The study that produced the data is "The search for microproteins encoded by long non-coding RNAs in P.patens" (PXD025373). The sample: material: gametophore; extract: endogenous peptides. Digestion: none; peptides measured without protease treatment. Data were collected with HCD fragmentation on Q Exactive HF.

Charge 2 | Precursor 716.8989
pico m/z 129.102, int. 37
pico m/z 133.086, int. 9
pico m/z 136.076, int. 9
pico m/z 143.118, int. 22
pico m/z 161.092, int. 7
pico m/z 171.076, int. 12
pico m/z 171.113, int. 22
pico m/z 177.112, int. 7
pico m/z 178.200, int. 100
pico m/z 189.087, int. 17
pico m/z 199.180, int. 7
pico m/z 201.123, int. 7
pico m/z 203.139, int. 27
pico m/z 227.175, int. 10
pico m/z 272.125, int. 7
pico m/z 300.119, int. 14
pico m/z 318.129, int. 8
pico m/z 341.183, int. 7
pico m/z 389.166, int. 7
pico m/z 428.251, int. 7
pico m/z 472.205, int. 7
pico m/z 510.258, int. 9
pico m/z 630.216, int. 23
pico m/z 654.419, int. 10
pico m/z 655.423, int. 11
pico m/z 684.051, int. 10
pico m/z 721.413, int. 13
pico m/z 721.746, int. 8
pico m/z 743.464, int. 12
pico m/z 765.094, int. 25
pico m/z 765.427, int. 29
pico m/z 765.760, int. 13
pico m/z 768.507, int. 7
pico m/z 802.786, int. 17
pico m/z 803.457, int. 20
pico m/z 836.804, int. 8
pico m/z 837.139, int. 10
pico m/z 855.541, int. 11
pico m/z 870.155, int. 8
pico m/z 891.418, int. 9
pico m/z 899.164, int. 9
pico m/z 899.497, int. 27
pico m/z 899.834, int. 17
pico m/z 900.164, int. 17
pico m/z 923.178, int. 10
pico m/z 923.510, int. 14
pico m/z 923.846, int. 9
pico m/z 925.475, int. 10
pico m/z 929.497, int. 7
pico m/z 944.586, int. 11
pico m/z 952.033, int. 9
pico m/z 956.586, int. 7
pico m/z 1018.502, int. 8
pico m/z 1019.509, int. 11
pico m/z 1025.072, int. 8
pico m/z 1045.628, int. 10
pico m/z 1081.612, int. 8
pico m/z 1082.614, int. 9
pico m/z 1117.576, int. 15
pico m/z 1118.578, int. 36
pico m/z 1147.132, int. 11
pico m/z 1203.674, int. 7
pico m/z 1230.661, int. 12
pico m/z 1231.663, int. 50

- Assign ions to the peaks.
  203.139 = y2 | 743.464 = y7 | 189.087 = b2 | 318.129 = b3 | 389.166 = b4 | 1018.502 = b10 | 1117.576 = b11 | 1230.661 = b12 | 654.419 = y6-H2O | 171.076 = b2-H2O | 300.119 = b3-H2O | 472.205 = b5-H2O | 161.092 = a2

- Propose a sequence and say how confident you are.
  STEATSLAEKVLLA
Confidence in the match: confident, 99%
Alternative assignments: none found

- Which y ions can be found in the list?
  y2 and y7.

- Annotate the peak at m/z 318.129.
  m/z 318.129 corresponds to b3, i.e. the first 3 residues (STE), charge 1+.

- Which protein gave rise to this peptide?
  Alcohol dehydrogenase-like C-terminal domain-containing protein (LOC112294632, A9RSM1), residues 25 to 38.